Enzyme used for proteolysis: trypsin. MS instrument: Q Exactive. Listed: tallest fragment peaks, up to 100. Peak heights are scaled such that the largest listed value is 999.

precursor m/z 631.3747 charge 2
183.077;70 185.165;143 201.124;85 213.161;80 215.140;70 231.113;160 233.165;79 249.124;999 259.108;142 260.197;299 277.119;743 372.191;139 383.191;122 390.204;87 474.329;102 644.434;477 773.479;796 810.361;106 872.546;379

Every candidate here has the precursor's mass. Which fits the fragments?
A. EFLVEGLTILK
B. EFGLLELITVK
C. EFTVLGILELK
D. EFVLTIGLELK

A

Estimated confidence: very strong
Explained peaks: int LV-CO at 185.165 | int LV at 213.161 | int LT at 215.140 | a2 at 249.124 | b2-H2O at 259.108 | y2 at 260.197 | b2 at 277.119 | b3-H2O at 372.191 | b3 at 390.204 | y4 at 474.329 | y6 at 644.434 | y7 at 773.479 | y8 at 872.546